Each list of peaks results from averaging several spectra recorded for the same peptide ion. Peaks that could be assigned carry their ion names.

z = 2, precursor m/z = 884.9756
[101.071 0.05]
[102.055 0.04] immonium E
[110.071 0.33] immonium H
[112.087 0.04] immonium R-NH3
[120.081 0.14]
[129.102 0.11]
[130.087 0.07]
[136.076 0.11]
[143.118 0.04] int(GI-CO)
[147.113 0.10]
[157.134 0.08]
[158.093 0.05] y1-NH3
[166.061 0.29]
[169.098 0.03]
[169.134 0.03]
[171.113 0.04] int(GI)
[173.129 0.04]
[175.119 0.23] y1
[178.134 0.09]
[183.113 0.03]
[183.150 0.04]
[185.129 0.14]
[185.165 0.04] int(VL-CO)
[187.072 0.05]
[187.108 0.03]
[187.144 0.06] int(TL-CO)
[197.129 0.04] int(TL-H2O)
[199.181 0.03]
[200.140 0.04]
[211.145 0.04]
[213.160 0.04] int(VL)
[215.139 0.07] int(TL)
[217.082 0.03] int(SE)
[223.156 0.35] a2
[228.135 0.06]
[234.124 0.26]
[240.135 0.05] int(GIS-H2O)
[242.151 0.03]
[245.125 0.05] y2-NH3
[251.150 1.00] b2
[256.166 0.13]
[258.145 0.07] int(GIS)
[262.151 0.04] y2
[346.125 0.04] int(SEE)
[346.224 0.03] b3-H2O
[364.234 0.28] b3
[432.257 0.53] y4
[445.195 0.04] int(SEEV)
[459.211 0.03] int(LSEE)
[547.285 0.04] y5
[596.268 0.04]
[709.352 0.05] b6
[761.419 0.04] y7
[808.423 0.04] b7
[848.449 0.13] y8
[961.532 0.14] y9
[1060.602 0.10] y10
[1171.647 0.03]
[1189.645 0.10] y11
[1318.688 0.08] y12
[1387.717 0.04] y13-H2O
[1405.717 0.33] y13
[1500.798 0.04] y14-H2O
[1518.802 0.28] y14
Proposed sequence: LHLSEEVLSTLDGISR, probability 99%
Modified residues: none | Calculated mass: 1767.9367 Da | Intensity explained: 70% | Backbone bonds with an ion: 12 of 15 | Organism: Escherichia coli | Order not fixed by the main ion series: L1-H2, T10-L11, G13-I14

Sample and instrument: The origin of the sample is Escherichia coli. Spectra were acquired by HCD fragmentation.